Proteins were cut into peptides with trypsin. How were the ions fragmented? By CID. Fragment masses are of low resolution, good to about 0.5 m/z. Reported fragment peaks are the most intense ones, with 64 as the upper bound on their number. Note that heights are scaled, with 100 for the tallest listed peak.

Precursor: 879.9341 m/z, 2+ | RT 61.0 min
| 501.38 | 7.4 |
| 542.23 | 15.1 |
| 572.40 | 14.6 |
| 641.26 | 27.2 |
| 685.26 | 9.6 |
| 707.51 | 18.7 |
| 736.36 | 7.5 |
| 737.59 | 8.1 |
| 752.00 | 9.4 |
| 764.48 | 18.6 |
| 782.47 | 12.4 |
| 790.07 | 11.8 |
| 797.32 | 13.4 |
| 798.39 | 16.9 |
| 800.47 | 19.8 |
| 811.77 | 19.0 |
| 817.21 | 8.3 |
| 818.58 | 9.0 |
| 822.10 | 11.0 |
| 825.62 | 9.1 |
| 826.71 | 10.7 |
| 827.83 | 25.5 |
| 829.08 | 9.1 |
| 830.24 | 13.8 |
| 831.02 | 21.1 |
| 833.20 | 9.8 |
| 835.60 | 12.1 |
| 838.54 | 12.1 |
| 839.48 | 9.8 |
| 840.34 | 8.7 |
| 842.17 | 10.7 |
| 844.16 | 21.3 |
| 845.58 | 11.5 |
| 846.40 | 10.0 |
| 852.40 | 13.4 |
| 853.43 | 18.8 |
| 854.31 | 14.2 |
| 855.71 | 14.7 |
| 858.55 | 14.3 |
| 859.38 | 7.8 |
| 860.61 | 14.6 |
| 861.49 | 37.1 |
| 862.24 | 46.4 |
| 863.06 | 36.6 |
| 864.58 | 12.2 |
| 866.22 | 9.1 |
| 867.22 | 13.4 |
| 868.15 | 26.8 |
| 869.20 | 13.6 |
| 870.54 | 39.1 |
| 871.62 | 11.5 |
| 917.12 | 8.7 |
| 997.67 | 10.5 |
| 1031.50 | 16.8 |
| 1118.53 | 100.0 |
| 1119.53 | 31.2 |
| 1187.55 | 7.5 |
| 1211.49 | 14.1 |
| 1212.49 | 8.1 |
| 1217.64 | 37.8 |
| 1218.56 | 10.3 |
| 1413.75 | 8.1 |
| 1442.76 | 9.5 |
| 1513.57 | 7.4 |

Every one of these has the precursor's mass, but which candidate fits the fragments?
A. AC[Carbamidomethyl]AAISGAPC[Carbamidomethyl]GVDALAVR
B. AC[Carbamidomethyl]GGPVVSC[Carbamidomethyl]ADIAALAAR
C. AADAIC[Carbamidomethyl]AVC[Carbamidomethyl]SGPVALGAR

The peptide is AC[Carbamidomethyl]GGPVVSC[Carbamidomethyl]ADIAALAAR (B). The matched b and y ions number 3 for A, 18 for B and 3 for C.

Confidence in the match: near certain, 99%
Peaks accounted for: 501.38 y5, 542.23 b6, 572.40 y6, 641.26 b7, 707.51 y14++, 736.36 y15++, 764.48 y16++, 782.47 y8-H2O, 800.47 y8, 870.54 precursor-H2O++, 1031.50 y10, 1118.53 y11, 1119.53 y11 13C, 1187.55 b12, 1217.64 y12, 1218.56 y12 13C, 1413.75 y14, 1442.76 b15, 1513.57 b16